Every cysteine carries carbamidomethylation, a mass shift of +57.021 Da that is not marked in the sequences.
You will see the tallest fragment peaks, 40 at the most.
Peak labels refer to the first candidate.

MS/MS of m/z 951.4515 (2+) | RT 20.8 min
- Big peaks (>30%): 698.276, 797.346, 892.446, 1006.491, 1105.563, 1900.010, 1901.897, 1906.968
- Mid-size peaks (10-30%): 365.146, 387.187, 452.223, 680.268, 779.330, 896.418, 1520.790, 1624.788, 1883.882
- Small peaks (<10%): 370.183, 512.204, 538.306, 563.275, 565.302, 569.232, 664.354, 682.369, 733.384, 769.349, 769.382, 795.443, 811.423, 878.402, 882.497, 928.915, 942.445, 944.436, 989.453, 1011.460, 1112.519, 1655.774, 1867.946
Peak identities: 1901.897 prec, 892.446 y7, 698.276 b6, 1006.491 y8, 797.346 b7, 1105.563 y9, 896.418 b8, 365.146 b3, 452.223 y3, 1624.788 y14, 779.330 b7-18, 680.268 b6-18, 942.445 prec-18^2+, 769.349 a7, 878.402 b8-18, 512.204 b4, 565.302 y4, 989.453 y8-17, 769.382 y13^2+, 569.232 b5
Peptide call: SW[Trp->Kynurenin]SFGEVVNPETINYR - 90%
Modified residues: oxidation to kynurenine on W2; Formula: C85H124N22O28; Monoisotopic mass: 1900.8955 Da; Precursor mass error: -3.7 ppm; Explained intensity: 61%; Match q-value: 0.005; Organism: Akkermansia muciniphila; Precursor neutral mass: 1900.888 Da

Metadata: The sample is from Akkermansia muciniphila ATCC BAA-835. The sample: strain: ATCC BAA-835; treatment: monoculture; medium: BHI base medium; material: cell pellet; time: 24 h. Proteolysis was carried out with trypsin. MS instrument: timsTOF Pro.